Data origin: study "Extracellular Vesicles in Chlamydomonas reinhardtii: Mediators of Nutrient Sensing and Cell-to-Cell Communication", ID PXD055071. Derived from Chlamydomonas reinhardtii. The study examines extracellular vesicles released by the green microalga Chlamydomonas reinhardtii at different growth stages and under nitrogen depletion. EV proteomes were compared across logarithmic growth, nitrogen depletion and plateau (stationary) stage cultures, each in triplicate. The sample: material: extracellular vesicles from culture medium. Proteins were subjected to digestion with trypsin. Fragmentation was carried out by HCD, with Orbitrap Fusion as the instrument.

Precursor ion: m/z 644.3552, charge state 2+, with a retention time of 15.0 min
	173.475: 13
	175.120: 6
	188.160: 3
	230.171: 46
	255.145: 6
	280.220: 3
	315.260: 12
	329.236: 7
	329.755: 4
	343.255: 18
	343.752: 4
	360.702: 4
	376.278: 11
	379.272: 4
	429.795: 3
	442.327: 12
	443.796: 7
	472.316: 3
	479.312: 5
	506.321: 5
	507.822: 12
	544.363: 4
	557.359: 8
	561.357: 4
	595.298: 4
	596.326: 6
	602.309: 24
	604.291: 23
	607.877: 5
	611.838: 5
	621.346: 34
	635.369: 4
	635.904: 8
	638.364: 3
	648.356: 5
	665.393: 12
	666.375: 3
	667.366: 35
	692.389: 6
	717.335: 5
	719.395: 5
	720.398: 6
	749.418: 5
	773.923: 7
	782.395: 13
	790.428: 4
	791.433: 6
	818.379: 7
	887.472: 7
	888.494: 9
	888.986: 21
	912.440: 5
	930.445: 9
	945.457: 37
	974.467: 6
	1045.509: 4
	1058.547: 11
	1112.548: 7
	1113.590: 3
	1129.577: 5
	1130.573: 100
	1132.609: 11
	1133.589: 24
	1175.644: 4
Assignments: intact tag = 230.171, y6 = 945.457, y4 = 667.366, b3 = 621.346, b1 = 343.255, y5 = 782.395, a1 = 315.260, y1 = 376.278, y3 = 596.326, b4 = 692.389, b2 = 506.321, b6 = 912.440
Leading candidate: [TMT6plex]-IYDAGM[Dioxidation]K[TMT6plex]
Match probability: 90%
Mass error: +1.0 ppm; Explained intensity: 32%; Cleavages seen: 5 of 6; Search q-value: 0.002; Organism: Chlamydomonas reinhardtii; Measured neutral mass: 1286.696 Da; Residues the ladder does not order: G5-M6